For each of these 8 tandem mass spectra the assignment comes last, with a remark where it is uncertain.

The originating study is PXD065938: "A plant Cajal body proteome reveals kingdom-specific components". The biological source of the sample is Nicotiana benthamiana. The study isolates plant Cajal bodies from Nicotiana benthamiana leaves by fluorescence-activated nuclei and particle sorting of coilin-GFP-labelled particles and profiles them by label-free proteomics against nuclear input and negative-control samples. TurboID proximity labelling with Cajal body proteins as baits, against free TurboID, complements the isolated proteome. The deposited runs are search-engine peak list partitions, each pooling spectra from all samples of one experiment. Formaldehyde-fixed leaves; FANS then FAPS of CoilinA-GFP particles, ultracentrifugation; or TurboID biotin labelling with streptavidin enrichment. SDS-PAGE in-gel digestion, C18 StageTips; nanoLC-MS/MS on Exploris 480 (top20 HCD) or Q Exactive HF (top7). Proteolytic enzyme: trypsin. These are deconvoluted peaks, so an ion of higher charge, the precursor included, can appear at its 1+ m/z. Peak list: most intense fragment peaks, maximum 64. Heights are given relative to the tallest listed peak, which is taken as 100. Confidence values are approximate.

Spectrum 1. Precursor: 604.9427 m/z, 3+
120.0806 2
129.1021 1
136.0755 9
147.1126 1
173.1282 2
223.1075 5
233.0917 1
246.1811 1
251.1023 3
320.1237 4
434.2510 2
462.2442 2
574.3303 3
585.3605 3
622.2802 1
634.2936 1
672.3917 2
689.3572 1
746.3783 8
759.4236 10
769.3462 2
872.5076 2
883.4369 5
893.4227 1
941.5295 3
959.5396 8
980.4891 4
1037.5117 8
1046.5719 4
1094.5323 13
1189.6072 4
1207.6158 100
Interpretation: GHSSYVNDAIFTSDGSR, 60% / other, 40%
Explained peaks: 120.0806: F immonium, 136.0755: Y immonium, 622.2802: y6, 769.3462: y7

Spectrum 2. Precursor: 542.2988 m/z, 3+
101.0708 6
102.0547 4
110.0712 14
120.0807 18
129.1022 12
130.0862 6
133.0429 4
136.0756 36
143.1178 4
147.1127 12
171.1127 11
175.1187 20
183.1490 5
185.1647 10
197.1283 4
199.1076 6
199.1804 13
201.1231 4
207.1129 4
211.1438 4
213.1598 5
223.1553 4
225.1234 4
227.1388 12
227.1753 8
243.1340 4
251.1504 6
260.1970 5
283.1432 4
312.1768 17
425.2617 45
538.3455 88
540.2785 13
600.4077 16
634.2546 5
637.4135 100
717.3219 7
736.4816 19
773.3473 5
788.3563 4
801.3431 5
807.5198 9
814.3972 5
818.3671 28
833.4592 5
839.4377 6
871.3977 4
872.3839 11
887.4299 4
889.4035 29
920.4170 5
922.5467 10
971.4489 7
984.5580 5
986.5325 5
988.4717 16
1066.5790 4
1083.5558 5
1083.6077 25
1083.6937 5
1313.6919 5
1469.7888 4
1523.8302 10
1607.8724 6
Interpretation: TPLNNYDAVVLLHR, 99%
Theoretical neutral mass: 1623.8733 Da | Error: +0.8 ppm
Explained peaks: 110.0712: H immonium, 136.0756: Y immonium, 171.1127: a2, 175.1187: y1, 183.1490: PL-CO internal, 185.1647: VL-CO internal, 199.1076: b2, 199.1804: LL-CO internal, 211.1438: PL internal, 213.1598: VL internal, 223.1553: LH-CO internal, 227.1753: LL internal, 251.1504: LH internal, 312.1768: y2, 425.2617: y3, 538.3455: y4, 540.2785: b5, 637.4135: y5, 717.3219: PLNNYD internal, 736.4816: y6, 801.3431: b7-NH3, 807.5198: y7, 818.3671: b7, 871.3977: b8-H2O, 872.3839: b8-NH3, 889.4035: b8, 922.5467: y8, 971.4489: b9-NH3, 988.4717: b9, 1523.8302: y13

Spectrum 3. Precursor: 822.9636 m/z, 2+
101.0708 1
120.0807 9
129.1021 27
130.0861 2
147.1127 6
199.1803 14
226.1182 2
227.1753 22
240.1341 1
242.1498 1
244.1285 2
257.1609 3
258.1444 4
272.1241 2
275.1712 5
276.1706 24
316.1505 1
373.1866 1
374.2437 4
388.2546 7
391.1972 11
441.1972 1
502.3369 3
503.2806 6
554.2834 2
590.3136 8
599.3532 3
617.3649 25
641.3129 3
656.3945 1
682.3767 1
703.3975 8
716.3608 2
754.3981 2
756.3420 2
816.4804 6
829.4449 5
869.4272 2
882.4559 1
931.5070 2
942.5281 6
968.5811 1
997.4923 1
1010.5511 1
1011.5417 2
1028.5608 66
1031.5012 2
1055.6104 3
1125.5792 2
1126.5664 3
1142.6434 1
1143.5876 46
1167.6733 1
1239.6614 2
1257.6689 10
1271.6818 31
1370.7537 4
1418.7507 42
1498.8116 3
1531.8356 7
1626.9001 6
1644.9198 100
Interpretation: LLFKDPDILSDLQK, 99%
Theoretical neutral mass: 1643.9134 Da | Error: -0.5 ppm
Explained peaks: 101.0708: Q immonium, 120.0807: F immonium, 129.1021: y1-H2O, 130.0861: y1-NH3, 147.1127: y1, 199.1803: a2, 227.1753: b2, 242.1498: LQ internal, 244.1285: KD internal, 257.1609: y2-H2O, 258.1444: y2-NH3, 275.1712: y2, 276.1706: FK internal, 316.1505: LSD internal, 374.2437: b3, 388.2546: y3, 391.1972: FKD internal, 441.1972: DPDI internal, 502.3369: b4, 503.2806: y4, 590.3136: y5, 599.3532: b5-H2O, 617.3649: b5, 641.3129: PDILSD internal, 703.3975: y6, 816.4804: y7, 829.4449: b7, 931.5070: y8, 942.5281: b8, 1010.5511: y9-H2O, 1011.5417: y9-NH3, 1028.5608: y9, 1055.6104: b9, 1125.5792: y10-H2O, 1126.5664: y10-NH3, 1142.6434: b10, 1143.5876: y10, 1239.6614: b11-H2O, 1257.6689: b11, 1271.6818: y11, 1370.7537: b12, 1418.7507: y12, 1498.8116: b13, 1531.8356: y13, 1644.9198: prec

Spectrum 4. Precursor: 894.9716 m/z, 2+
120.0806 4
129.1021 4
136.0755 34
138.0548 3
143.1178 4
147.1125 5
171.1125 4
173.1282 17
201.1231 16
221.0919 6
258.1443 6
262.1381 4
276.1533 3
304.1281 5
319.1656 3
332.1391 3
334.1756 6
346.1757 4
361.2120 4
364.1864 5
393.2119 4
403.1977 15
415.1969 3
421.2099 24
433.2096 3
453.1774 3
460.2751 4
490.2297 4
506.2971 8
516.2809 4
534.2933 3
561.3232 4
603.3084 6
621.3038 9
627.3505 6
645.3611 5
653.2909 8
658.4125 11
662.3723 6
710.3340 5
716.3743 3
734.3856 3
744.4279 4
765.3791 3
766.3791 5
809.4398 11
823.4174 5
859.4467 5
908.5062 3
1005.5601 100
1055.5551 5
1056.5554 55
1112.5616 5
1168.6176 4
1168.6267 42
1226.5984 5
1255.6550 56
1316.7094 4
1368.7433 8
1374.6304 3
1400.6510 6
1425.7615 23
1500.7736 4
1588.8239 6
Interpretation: SLYGLSYPVFTTVVDK, 99%
Theoretical neutral mass: 1787.9346 Da | Error: -3.3 ppm
Explained peaks: 120.0806: F immonium, 129.1021: y1-H2O, 136.0755: Y immonium, 143.1178: GL-CO internal, 147.1125: y1, 171.1125: GL internal, 173.1282: a2, 201.1231: b2, 221.0919: YG internal, 258.1443: GLS internal, 262.1381: y2, 334.1756: LYG internal, 346.1757: b3-H2O, 361.2120: y3, 364.1864: b3, 393.2119: a4, 403.1977: b4-H2O, 421.2099: b4, 460.2751: y4, 506.2971: a5, 516.2809: b5-H2O, 534.2933: b5, 561.3232: y5, 603.3084: b6-H2O, 645.3611: PVFTTV internal, 662.3723: y6, 766.3791: b7-H2O, 809.4398: y7, 908.5062: y8, 1005.5601: y9, 1168.6267: y10, 1255.6550: y11, 1368.7433: y12, 1425.7615: y13, 1588.8239: y14

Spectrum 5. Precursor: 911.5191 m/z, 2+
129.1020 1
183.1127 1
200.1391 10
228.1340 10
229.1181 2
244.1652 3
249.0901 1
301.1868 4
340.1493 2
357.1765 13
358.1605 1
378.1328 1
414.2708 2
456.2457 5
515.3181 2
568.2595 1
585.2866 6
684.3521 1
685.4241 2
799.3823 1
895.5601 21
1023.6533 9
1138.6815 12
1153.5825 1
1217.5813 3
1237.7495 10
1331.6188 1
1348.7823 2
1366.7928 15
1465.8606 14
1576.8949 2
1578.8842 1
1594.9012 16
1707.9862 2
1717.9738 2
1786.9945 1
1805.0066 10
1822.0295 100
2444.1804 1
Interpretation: NIEVEVDKPLGLTLGPK, 99%
Theoretical neutral mass: 1821.0248 Da | Error: -0.6 ppm
Explained peaks: 129.1020: y1-H2O, 200.1391: a2, 228.1340: b2, 229.1181: EV internal, 244.1652: y2, 301.1868: y3, 340.1493: b3-NH3, 357.1765: b3, 358.1605: EVE internal, 414.2708: y4, 456.2457: b4, 515.3181: y5, 568.2595: b5-NH3, 585.2866: b5, 684.3521: b6, 685.4241: y7, 799.3823: b7, 895.5601: y9, 1023.6533: y10, 1138.6815: y11, 1237.7495: y12, 1348.7823: y13-H2O, 1366.7928: y13, 1465.8606: y14, 1576.8949: y15-H2O, 1578.8842: b15, 1594.9012: y15, 1707.9862: y16, 1822.0295: prec

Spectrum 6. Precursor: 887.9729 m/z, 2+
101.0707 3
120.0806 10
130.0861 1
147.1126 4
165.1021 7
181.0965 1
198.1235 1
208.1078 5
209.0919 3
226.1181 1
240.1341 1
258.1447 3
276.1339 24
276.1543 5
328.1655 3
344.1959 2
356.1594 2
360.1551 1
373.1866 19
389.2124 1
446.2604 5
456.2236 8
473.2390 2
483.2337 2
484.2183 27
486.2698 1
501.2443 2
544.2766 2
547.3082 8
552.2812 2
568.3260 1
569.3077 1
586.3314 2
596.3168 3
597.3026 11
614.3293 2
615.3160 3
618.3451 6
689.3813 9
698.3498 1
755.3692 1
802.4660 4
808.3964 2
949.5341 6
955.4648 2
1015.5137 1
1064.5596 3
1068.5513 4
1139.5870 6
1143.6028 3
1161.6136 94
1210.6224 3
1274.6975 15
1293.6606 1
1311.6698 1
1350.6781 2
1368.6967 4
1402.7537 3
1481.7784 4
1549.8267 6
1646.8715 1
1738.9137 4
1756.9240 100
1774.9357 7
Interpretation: QPFQLPDFIAATGIEK, 99%
Theoretical neutral mass: 1773.9301 Da | Error: +0.6 ppm
Explained peaks: 101.0707: a1, 120.0806: F immonium, 130.0861: y1-NH3, 147.1126: y1, 198.1235: a2, 208.1078: b2-H2O, 209.0919: b2-NH3, 226.1181: b2, 258.1447: y2-H2O, 276.1339: FQ internal, 276.1543: y2, 356.1594: b3-NH3, 360.1551: PDF internal, 373.1866: b3, 446.2604: y4, 473.2390: LPDF internal, 483.2337: b4-H2O, 484.2183: b4-NH3, 486.2698: PFQL internal, 501.2443: b4, 544.2766: PDFIA internal, 547.3082: y5, 586.3314: a5, 596.3168: b5-H2O, 597.3026: b5-NH3, 614.3293: b5, 615.3160: PDFIAA internal, 618.3451: y6, 689.3813: y7, 698.3498: PFQLPD internal, 802.4660: y8, 808.3964: b7-H2O, 949.5341: y9, 955.4648: b8-H2O, 1064.5596: y10, 1068.5513: b9-H2O, 1139.5870: b10-H2O, 1143.6028: y11-H2O, 1161.6136: y11, 1210.6224: b11-H2O, 1274.6975: y12, 1311.6698: b12-H2O, 1368.6967: b13-H2O, 1402.7537: y13, 1481.7784: b14-H2O, 1549.8267: y14, 1646.8715: y15, 1774.9357: prec

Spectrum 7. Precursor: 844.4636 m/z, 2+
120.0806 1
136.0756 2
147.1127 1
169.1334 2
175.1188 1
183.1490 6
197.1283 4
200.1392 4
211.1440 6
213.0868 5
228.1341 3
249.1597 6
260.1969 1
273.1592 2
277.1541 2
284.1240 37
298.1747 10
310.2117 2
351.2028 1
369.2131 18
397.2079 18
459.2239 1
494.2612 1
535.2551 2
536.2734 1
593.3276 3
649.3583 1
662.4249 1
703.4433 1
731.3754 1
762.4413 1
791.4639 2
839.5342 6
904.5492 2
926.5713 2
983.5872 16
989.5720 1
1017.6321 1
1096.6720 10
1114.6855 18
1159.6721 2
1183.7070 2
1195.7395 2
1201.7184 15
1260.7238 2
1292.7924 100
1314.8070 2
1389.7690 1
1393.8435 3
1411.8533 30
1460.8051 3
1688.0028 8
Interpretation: NIAETGLNLLLEM(+15.99)LK, 90%
Theoretical neutral mass: 1686.9226 Da | Error: -5.9 ppm
Explained peaks: 147.1127: y1, 200.1392: a2, 228.1341: b2, 260.1969: y2, 536.2734: y4, 649.3583: y5, 762.4413: y6, 989.5720: y8, 1159.6721: y10, 1260.7238: y11, 1389.7690: y12, 1460.8051: y13

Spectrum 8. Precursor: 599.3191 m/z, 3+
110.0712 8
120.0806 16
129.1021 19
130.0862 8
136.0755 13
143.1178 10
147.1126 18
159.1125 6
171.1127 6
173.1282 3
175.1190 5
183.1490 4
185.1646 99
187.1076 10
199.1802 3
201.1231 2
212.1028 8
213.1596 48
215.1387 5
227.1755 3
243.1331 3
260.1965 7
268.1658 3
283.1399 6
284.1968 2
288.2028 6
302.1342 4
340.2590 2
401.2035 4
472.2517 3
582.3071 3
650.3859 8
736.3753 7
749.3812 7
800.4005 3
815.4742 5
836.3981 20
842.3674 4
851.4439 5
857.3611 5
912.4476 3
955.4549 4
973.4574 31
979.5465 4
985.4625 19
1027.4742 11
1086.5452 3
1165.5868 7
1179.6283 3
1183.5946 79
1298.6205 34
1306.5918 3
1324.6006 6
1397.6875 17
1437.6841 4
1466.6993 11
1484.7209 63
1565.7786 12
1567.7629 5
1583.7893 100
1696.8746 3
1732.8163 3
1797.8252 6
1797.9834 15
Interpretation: VIVSVDPLHSDESSALK, 99%
Theoretical neutral mass: 1794.9363 Da | Error: -0.5 ppm | Protein match: Transcription initiation factor IIF subunit beta (LOC104250013, A0A1U7YP37)
Explained peaks: 110.0712: H immonium, 129.1021: y1-H2O, 130.0862: y1-NH3, 147.1126: y1, 159.1125: VS-CO internal, 185.1646: a2, 187.1076: VS internal, 201.1231: y4-NH3++, 213.1596: b2, 260.1965: y2, 302.1342: SVD internal, 401.2035: VSVD internal, 836.3981: y8, 955.4549: y9-H2O, 973.4574: y9, 1086.5452: y10, 1165.5868: y11-H2O, 1183.5946: y11, 1298.6205: y12, 1397.6875: y13, 1466.6993: y14-H2O, 1484.7209: y14, 1565.7786: y15-H2O, 1583.7893: y15, 1696.8746: y16